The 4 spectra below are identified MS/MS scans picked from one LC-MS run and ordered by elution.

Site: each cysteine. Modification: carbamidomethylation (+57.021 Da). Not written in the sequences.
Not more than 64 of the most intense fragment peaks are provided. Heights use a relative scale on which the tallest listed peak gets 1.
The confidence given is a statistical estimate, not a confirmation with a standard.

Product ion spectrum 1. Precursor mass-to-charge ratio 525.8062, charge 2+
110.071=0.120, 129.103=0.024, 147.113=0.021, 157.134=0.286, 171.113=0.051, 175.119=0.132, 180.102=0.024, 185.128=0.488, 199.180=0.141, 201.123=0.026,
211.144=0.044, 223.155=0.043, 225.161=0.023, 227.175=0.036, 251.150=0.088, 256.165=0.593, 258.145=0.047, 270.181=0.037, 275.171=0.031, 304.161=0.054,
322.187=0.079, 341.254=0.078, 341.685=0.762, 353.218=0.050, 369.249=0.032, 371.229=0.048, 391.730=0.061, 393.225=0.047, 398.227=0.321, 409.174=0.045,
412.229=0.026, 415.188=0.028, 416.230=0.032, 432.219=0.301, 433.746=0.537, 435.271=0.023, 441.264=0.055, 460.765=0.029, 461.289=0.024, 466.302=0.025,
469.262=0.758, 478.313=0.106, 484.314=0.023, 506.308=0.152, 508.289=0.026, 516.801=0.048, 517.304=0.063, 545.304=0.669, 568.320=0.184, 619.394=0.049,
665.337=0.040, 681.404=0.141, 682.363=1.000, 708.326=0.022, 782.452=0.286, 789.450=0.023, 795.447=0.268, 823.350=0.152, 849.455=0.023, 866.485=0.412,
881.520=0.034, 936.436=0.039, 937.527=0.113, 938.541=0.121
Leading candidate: LAALHIQER
Match probability: 0.99
Explained peaks: 682.36 -> y_5, 341.69 -> y_5^2, 469.26 -> y_8^2, 545.30 -> y_4, 256.17 -> b_3, 433.75 -> y_7^2, 185.13 -> b_2, 866.49 -> y_7, 398.23 -> y_6^2, 432.22 -> y_3, 157.13 -> a_2, 795.45 -> y_6, 506.31 -> b_5, 175.12 -> y_1, 110.07 -> immonium H, 937.53 -> y_8, 478.31 -> a_5, 251.15 -> int LH, 322.19 -> int ALH, 341.25 -> a_4, 304.16 -> y_2, 619.39 -> b_6, 516.80 -> precursor-H2O^2, 393.23 -> int AALH, 223.16 -> int LH-CO, 665.34 -> y_5-NH3, 369.25 -> b_4, 849.46 -> y_7-NH3, 435.27 -> int ALHI

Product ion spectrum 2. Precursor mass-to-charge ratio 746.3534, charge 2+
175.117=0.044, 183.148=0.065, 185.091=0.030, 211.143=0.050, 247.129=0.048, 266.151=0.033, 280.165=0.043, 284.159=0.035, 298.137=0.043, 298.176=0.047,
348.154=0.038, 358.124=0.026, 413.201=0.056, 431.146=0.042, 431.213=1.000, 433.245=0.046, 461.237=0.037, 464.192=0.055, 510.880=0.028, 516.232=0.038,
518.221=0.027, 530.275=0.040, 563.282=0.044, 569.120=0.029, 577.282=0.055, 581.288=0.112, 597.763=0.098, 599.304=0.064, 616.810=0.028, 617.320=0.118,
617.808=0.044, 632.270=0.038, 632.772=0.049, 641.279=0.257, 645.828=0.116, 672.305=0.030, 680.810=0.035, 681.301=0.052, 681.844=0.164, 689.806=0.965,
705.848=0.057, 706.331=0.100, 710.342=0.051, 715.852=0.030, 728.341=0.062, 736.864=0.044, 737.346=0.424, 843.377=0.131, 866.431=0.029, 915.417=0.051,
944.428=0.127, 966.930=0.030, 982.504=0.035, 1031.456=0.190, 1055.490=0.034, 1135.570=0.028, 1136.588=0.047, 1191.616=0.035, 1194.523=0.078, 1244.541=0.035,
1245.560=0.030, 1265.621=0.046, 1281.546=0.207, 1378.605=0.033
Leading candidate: LPSYSTHELCER
Match probability: 0.90
Explained peaks: 689.81 -> y_11^2, 737.35 -> precursor-H2O^2, 641.28 -> y_10^2, 1281.55 -> y_10, 1031.46 -> y_8, 843.38 -> y_6, 944.43 -> y_7, 597.76 -> y_9^2, 1194.52 -> y_9, 183.15 -> a_2, 464.19 -> y_3, 577.28 -> y_4, 681.30 -> y_11-NH3^2, 915.42 -> b_8, 211.14 -> b_2, 632.77 -> y_10-NH3^2, 298.18 -> b_3, 433.25 -> a_4, 175.12 -> y_1, 280.17 -> b_3-H2O, 632.27 -> y_10-H2O^2, 348.15 -> int PSY, 516.23 -> y_8^2, 461.24 -> b_4, 1378.61 -> y_11, 185.09 -> int PS

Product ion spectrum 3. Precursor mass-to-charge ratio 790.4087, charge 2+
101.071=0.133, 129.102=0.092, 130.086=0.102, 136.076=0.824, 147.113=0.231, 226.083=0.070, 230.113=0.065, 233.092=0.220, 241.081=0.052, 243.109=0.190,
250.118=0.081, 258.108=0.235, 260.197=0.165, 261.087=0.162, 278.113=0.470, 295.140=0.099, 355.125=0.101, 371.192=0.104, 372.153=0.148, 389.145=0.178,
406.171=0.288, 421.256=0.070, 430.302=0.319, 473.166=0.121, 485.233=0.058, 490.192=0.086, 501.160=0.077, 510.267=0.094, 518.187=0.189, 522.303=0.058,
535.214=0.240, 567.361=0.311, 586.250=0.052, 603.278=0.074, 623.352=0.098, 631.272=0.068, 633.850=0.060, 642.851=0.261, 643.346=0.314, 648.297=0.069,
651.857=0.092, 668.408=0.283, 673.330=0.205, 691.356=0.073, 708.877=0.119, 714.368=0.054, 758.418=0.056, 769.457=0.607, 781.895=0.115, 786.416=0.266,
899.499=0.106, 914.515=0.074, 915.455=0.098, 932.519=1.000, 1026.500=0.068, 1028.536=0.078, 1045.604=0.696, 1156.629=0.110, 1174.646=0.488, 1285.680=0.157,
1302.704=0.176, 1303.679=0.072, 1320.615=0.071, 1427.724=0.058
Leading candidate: YNQELYTTHGLIK
Match probability: 0.99
Explained peaks: 932.52 -> y_8, 136.08 -> immonium Y, 1045.60 -> y_9, 769.46 -> y_7, 1174.65 -> y_10, 278.11 -> b_2, 430.30 -> y_4, 643.35 -> y_11-NH3^2, 567.36 -> y_5, 406.17 -> b_3, 668.41 -> y_6, 642.85 -> y_11-H2O^2, 535.21 -> b_4, 258.11 -> int QE, 147.11 -> y_1, 243.11 -> int NQ, 518.19 -> b_4-NH3, 389.15 -> b_3-NH3, 1302.70 -> y_11, 260.20 -> y_2, 261.09 -> b_2-NH3, 1285.68 -> y_11-NH3, 372.15 -> int NQE, 101.07 -> immonium Q, 708.88 -> y_12^2, 781.90 -> precursor-NH3^2, 1156.63 -> y_10-H2O, 371.19 -> int QEL, 130.09 -> y_1-NH3, 651.86 -> y_11^2, 129.10 -> y_1-H2O, 250.12 -> a_2, 914.52 -> y_8-H2O, 1320.62 -> b_11, 421.26 -> int HGLI, 648.30 -> b_5, 631.27 -> b_5-NH3, 230.11 -> int QE-CO, 485.23 -> int NQEL

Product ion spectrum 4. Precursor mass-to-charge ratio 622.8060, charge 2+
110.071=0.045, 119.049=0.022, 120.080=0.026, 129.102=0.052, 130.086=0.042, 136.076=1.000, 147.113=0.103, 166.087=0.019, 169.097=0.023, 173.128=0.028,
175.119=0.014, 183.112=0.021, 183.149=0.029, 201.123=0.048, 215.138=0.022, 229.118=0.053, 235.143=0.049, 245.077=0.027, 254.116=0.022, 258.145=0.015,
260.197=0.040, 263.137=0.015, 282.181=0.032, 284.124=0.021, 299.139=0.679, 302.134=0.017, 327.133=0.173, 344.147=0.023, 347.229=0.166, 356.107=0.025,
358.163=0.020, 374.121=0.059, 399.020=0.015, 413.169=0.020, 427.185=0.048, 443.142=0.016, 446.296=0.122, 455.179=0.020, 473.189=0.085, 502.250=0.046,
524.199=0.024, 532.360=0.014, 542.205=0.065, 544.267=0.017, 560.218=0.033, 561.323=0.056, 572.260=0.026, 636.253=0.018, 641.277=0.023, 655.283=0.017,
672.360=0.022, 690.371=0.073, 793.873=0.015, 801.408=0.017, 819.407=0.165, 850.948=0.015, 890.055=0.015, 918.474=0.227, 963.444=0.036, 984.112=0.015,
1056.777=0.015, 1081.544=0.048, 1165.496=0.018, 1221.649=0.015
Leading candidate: YYVEEDVSIK
Match probability: 0.99
Explained peaks: 136.08 -> immonium Y, 299.14 -> a_2, 918.47 -> y_8, 327.13 -> b_2, 347.23 -> y_3, 819.41 -> y_7, 446.30 -> y_4, 147.11 -> y_1, 473.19 -> int VEED, 690.37 -> y_6, 374.12 -> int EED, 561.32 -> y_5, 229.12 -> int VE, 129.10 -> y_1-H2O, 235.14 -> int YV-CO, 1081.54 -> y_9, 201.12 -> int SI, 130.09 -> y_1-NH3, 260.20 -> y_2, 173.13 -> int SI-CO, 245.08 -> int ED, 356.11 -> int EED-H2O, 344.15 -> int EDV, 672.36 -> y_6-H2O, 183.11 -> int SI-H2O, 284.12 -> int DVS-H2O, 358.16 -> int VEE, 302.13 -> int DVS, 263.14 -> int YV

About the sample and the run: The sample: run type: standard. Note that fragmentation was by HCD. These are synthetic peptides, not a digest.